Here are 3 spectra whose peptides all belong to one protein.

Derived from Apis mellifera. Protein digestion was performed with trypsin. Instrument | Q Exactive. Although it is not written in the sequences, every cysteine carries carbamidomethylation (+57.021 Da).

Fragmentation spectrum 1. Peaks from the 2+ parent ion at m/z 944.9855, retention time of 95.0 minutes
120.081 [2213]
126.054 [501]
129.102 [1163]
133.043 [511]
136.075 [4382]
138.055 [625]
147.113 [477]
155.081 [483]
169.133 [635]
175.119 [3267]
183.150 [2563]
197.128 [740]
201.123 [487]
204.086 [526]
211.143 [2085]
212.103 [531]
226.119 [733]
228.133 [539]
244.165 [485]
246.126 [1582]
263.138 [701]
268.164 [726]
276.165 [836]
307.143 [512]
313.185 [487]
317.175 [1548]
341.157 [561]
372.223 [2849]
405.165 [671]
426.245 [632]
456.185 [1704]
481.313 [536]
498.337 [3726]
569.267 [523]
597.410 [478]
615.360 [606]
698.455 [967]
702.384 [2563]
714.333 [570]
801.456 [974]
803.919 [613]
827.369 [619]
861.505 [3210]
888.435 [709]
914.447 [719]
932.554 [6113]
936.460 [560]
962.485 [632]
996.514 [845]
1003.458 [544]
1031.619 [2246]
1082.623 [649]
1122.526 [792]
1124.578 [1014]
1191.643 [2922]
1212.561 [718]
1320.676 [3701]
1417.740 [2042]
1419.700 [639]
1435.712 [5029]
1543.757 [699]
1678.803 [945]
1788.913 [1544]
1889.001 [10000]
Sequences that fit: {"LPGWDECVAYTVPLIR": "99%"}
Fragment annotation:
175.119  y(1) +R
498.337  y(4) +PLI
597.410  y(5) +V
698.455  y(6) +T
861.505  y(7) +Y
932.554  y(8) +A
1031.619  y(9) +V
1191.643  y(10) +C
1320.676  y(11) +E
1435.712  y(12) +D
1678.803  y(14) +GW
888.435  y(15) 2+ +P
211.143  b(2) +LP
268.164  b(3) +G
569.267  b(5) +WD
481.313  y(4)-NH3
183.150  a(2)
936.460  parent-NH3 2+
155.081  int(PG)
169.133  int(VP-CO)
197.128  int(VP)
201.123  int(TV)
341.157  int(PGW)
456.185  int(PGWD)
133.043  immonium C(cam)
136.075  immonium Y

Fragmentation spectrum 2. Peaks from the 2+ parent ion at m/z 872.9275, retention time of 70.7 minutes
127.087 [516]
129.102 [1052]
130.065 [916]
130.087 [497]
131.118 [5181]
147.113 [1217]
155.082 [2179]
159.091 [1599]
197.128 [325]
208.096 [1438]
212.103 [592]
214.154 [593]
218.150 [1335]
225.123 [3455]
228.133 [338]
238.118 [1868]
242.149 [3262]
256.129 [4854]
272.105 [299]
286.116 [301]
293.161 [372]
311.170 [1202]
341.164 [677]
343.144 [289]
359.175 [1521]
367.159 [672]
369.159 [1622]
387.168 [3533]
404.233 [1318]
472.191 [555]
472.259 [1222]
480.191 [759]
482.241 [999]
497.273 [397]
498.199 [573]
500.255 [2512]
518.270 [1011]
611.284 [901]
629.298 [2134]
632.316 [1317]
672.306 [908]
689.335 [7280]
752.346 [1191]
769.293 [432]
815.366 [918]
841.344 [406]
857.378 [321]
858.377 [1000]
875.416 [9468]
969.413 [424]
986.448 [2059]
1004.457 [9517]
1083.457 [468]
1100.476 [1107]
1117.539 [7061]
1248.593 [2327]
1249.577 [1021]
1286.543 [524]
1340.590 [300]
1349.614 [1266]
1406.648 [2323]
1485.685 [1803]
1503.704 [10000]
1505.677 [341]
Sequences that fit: {"LQPGTMIEWGNNWAK": "99%"}
Fragment annotation:
147.113  y(1) +K
218.150  y(2) +A
404.233  y(3) +W
518.270  y(4) +N
632.316  y(5) +N
689.335  y(6) +G
875.416  y(7) +W
1004.457  y(8) +E
1117.539  y(9) +I
1248.593  y(10) +M
1349.614  y(11) +T
1406.648  y(12) +G
1503.704  y(13) +P
752.346  y(13) 2+
242.149  b(2) +LQ
497.273  b(5) +PGT
129.102  y(1)-H2O
130.087  y(1)-NH3
672.306  y(6)-NH3
858.377  y(7)-NH3
986.448  y(8)-H2O
1485.685  y(13)-H2O
225.123  b(2)-NH3
611.284  b(6)-NH3
214.154  a(2)
127.087  int(PG-CO)
155.082  int(PG)
238.118  int(PGT-H2O)
256.129  int(PGT)
286.116  int(GNN)
387.168  int(PGTM)
472.191  int(WGNN)
500.255  int(PGTMI)
629.298  int(PGTMIE)
159.091  immonium W

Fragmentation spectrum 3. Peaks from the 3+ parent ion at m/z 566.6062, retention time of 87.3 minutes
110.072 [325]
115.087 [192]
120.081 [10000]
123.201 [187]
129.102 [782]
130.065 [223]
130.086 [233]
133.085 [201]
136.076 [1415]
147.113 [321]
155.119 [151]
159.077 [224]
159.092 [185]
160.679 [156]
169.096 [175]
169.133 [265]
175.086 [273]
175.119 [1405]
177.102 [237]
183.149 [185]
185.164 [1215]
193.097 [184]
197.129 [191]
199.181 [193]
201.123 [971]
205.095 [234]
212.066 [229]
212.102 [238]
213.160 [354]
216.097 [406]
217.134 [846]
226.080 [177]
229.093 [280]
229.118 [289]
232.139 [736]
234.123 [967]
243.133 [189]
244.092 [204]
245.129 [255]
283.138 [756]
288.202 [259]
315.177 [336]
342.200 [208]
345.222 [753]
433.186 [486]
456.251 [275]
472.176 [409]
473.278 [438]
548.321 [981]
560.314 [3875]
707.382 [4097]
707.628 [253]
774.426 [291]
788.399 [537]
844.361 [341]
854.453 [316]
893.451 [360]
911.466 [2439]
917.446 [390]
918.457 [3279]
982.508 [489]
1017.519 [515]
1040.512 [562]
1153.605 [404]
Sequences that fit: {"NNNEPFAGFFSQIGR": "99%"}
Fragment annotation:
175.119  y(1) +R
232.139  y(2) +G
345.222  y(3) +I
473.278  y(4) +Q
560.314  y(5) +S
707.382  y(6) +F
854.453  y(7) +F
911.466  y(8) +G
982.508  y(9) +A
229.093  b(2) +NN
472.176  b(4) +NE
844.361  b(8)
456.251  y(4)-NH3
893.451  y(8)-H2O
212.066  b(2)-NH3
177.102  int(GF-CO)
205.095  int(GF)
216.097  int(SQ)
217.134  int(PF-CO)
226.080  int(NE-H2O)
244.092  int(NE)
245.129  int(PF)
120.081  immonium F

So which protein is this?
Protein NipSnap (409442, A0A7M7H2P4).

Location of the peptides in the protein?
LQPGTMIEWGNNWAK (191-205), NNNEPFAGFFSQIGR (212-226), LPGWDECVAYTVPLIR (252-267).

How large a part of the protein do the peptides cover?
That is 46 of 283 residues, so 16%.